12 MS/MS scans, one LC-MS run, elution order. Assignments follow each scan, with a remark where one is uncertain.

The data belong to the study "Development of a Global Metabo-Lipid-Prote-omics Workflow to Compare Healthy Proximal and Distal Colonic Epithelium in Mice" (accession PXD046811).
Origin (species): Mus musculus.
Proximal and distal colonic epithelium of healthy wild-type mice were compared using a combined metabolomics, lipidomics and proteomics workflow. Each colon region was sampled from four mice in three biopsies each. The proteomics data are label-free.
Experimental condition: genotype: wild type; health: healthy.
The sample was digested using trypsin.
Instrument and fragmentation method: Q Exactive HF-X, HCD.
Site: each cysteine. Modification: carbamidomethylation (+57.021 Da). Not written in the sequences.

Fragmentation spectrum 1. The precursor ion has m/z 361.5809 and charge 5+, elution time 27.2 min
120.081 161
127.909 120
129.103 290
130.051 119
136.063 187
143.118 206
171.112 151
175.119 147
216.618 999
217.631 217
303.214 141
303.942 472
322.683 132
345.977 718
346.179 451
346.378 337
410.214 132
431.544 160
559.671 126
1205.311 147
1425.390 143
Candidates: unidentified

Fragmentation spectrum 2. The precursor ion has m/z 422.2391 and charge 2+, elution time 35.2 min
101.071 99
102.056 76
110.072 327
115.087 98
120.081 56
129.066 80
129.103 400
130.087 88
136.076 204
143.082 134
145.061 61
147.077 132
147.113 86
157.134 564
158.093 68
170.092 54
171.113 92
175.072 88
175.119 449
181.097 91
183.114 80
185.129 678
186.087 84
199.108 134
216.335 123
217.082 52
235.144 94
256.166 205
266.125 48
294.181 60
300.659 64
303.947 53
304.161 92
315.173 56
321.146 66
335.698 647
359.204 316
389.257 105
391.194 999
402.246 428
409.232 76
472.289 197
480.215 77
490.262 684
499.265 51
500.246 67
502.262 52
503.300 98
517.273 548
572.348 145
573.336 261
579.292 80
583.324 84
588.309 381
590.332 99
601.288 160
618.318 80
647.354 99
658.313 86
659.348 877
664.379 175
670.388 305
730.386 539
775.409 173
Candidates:
- AIAVNAER | 40%
Peak annotations: y1 +R = 175.119, y2 +E = 304.161, y5 +VNA = 588.309, y6 +A = 659.348, b2 +AI = 185.129, b3 +A = 256.166, y1-NH3 = 158.093, a2 = 157.134, E immonium = 102.056
Further peaks fit a co-eluting peptide: KFIGGSGQVSER/3 at m/z 422.23, with b3 = 389.257, y3 = 391.194, y4 = 490.262, b5 = 503.300, b6 = 590.332, y5 = 618.318, b7 = 647.354, b8 = 775.409

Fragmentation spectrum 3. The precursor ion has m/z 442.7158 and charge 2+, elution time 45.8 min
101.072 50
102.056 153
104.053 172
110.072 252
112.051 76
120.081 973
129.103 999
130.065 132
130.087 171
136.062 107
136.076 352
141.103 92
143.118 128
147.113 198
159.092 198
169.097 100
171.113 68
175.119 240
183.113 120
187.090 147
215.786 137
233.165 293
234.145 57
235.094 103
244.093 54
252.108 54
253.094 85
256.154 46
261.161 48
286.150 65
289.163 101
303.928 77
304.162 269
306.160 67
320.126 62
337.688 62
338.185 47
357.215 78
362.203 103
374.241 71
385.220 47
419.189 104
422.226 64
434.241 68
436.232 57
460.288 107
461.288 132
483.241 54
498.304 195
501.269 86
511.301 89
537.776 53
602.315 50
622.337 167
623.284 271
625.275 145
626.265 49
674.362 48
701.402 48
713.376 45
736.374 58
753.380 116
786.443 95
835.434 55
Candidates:
- MMSLTSSK | 90%
Peak annotations: y1 +K = 147.113, y2 +S = 234.145, y4 +TS = 422.226, y6 +SL = 622.337, y7 +M = 753.380, y1-H2O = 129.103, y1-NH3 = 130.087, a2 = 235.094, M immonium = 104.053

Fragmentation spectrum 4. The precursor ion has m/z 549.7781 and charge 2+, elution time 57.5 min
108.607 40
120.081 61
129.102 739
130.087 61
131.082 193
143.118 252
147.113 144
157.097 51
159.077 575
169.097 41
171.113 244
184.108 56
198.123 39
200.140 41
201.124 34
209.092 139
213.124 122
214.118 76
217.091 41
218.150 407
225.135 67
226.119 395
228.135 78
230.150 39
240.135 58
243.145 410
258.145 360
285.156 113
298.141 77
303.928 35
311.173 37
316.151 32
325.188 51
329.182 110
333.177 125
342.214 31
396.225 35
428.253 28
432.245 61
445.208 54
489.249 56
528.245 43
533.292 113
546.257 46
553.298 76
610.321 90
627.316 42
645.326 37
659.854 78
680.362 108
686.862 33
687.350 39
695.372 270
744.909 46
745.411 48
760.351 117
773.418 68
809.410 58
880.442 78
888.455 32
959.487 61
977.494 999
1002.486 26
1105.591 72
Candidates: unknown
Some peaks fit a peptide that may have been co-isolated: TGVAVNKPAEFTVDAK/3 at m/z 549.63, with y1 = 147.113, b2 = 159.077, y2 = 218.150, b3 = 258.145, b4 = 329.182, y3 = 333.177, b5 = 428.253, y4 = 432.245, y5 = 533.292, y6 = 680.362, y7 = 809.410, y8 = 880.442, y9 = 977.494, y10 = 1105.591

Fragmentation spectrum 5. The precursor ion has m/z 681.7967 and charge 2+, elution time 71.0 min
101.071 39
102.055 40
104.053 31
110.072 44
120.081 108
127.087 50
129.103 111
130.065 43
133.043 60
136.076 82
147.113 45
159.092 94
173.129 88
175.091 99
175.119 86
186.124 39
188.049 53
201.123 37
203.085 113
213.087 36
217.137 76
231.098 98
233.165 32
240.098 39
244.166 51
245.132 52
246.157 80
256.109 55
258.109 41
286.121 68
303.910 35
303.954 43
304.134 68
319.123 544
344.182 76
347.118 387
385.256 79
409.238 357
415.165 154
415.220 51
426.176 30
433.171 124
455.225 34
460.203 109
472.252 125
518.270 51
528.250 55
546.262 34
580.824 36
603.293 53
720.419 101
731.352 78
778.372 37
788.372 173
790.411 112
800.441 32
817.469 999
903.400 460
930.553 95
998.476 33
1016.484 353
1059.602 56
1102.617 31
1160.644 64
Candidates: unknown
Some peaks fit a peptide that may have been co-isolated: CWLNGGAMPEAR/2 at m/z 681.31, with y1 = 175.119, y2 = 246.157, b2 = 347.118, b3 = 460.203, y4 = 472.252, y5 = 603.293, y7 = 731.352, y8 = 788.372

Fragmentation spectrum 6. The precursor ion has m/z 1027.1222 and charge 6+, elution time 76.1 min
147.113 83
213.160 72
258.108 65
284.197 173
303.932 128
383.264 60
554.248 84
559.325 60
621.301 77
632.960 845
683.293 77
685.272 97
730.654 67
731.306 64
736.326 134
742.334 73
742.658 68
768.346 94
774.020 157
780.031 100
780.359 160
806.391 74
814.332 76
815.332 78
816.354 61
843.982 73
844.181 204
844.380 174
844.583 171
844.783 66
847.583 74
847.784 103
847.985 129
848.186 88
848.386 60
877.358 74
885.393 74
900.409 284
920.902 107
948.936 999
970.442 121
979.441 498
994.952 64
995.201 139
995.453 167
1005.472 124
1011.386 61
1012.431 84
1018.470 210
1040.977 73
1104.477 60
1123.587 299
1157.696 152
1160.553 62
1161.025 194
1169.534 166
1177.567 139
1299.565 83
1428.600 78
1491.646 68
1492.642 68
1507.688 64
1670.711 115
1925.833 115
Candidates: no confident match
Some peaks fit a peptide that may have been co-isolated: VLAVNQENEQLMEDYEK/2 at m/z 1026.48, with y1 = 147.113, b2 = 213.160, b3 = 284.197, b4 = 383.264, y4 = 554.248, y5 = 683.293, y6 = 814.332

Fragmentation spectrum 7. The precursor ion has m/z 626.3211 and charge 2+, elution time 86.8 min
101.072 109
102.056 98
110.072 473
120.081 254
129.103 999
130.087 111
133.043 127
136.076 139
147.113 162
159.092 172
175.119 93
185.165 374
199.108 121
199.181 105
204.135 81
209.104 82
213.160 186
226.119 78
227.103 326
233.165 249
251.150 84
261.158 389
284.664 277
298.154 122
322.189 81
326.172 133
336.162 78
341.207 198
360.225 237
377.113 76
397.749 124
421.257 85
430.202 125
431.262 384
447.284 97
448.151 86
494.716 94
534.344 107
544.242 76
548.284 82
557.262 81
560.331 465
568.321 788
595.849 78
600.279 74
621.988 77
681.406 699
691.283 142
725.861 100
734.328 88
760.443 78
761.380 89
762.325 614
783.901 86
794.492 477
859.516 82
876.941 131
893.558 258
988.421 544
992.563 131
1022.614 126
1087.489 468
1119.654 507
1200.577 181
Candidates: unassigned

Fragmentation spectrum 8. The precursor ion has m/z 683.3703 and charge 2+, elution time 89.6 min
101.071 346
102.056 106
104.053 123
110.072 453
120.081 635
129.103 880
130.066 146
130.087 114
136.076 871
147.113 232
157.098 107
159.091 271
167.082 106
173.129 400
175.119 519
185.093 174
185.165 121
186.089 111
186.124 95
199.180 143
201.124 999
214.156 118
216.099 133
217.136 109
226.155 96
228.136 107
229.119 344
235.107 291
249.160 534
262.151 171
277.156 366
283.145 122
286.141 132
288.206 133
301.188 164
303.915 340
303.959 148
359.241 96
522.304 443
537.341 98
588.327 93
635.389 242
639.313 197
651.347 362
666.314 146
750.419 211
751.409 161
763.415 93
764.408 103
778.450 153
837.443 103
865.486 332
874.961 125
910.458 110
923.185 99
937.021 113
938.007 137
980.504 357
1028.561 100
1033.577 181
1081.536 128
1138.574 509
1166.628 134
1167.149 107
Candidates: no reliable match

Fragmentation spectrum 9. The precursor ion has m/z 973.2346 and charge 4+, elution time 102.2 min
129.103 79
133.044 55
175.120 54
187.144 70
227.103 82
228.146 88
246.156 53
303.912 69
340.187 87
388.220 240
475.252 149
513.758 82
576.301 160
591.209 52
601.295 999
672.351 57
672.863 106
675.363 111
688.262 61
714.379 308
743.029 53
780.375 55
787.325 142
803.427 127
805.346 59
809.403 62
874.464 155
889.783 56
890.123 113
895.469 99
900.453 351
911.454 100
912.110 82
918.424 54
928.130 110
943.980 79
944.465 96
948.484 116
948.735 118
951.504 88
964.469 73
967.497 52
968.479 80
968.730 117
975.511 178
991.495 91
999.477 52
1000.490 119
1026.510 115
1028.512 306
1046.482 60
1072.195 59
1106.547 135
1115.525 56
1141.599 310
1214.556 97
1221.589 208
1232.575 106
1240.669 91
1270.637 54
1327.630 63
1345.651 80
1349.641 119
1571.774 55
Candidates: unassigned
Some peaks fit a peptide that may have been co-isolated: TICSDEVLQWLPEEAR/2 at m/z 973.47, with y1 = 175.120, y2 = 246.156, y5 = 601.295, y6 = 714.379, y7 = 900.453, b8 = 918.424, y8 = 1028.512, b9 = 1046.482, y9 = 1141.599, y10 = 1240.669, b11 = 1345.651, y13 = 1571.774

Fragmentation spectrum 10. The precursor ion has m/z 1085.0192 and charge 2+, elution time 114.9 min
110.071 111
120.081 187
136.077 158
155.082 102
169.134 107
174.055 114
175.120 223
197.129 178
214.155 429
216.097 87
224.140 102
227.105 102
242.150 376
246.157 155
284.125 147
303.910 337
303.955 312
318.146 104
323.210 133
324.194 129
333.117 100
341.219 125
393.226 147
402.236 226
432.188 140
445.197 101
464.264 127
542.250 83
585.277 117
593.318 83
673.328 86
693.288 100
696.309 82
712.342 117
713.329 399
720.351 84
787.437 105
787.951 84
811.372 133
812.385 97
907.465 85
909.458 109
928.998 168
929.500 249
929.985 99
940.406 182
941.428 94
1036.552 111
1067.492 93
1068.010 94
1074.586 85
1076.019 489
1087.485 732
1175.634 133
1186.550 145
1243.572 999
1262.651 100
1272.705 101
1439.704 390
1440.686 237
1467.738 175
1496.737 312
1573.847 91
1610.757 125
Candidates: unidentified

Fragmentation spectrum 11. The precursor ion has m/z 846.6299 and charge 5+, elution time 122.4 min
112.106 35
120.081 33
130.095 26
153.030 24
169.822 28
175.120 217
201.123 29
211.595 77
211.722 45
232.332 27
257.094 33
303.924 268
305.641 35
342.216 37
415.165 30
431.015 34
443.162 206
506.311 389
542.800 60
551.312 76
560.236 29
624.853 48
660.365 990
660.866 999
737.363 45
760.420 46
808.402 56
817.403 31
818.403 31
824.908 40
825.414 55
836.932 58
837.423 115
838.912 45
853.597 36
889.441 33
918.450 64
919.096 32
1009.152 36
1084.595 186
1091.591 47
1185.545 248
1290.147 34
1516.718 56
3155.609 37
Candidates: no peptide assigned

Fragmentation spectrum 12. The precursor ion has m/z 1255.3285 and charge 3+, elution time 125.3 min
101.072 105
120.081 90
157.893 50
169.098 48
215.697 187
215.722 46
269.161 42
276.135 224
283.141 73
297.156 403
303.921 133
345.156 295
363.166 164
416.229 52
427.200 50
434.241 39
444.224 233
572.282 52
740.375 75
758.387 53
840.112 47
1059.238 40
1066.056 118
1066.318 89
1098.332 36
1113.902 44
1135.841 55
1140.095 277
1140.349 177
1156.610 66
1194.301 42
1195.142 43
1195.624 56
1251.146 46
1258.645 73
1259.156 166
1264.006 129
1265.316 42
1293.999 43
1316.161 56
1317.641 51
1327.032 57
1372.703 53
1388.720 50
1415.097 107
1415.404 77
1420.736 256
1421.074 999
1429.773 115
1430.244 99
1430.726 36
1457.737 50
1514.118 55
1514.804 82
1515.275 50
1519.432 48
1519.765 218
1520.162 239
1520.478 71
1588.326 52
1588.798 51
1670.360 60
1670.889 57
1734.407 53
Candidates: unknown